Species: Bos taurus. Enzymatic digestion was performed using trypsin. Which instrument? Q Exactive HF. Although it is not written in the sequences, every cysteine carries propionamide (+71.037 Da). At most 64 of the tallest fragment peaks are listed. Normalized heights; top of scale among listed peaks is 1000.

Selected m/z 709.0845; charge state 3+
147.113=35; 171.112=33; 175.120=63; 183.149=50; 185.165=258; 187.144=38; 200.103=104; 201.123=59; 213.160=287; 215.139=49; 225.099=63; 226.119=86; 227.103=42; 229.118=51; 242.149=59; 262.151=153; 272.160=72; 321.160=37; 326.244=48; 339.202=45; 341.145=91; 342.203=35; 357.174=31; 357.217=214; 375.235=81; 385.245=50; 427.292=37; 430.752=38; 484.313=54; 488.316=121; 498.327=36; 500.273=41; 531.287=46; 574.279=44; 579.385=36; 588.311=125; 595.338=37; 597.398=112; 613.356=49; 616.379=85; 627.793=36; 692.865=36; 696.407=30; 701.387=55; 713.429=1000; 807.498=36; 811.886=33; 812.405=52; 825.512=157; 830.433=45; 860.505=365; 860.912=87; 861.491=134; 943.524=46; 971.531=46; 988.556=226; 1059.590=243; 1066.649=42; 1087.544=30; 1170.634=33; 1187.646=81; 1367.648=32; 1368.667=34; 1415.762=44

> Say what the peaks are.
{"171.112": "int. GL", "175.120": "y(1)", "185.165": "a(2)", "187.144": "int. LT-CO", "200.103": "int. QA", "201.123": "int. IS", "213.160": "b(2)", "215.139": "int. LT", "226.119": "int. PQ", "229.118": "int. LD", "242.149": "int. LQ", "262.151": "y(2)", "272.160": "int. LTG", "326.244": "b(3)", "339.202": "int. PQL", "342.203": "int. LLD", "357.174": "int. DLQ", "357.217": "y(6)^2+", "375.235": "y(3)", "385.245": "int. LLTG", "427.292": "b(4)", "430.752": "y(7)^2+", "484.313": "b(5)", "488.316": "y(4)", "579.385": "b(6)-H2O", "597.398": "b(6)", "616.379": "y(5)", "696.407": "y(6)-NH3", "713.429": "y(6)", "807.498": "b(8)-H2O", "825.512": "b(8)", "860.505": "y(7)", "971.531": "y(8)-NH3", "988.556": "y(8)", "1059.590": "y(9)", "1066.649": "b(10)", "1170.634": "y(10)-NH3", "1187.646": "y(10)", "1415.762": "y(12)"}

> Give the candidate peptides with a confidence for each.
1. VLLTGLLDLQAQFPQLISR, probability 99%

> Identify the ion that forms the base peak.
m/z 713.429: y(6), the last 6 residues (PQLISR), charge 1+.

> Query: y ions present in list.
y1, y2, y3, y4, y5, y6, y7, y8, y9, y10 and y12.

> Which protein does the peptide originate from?
4-aminobutyrate aminotransferase, mitochondrial (ABAT, F1MFB7), residues 425 to 443.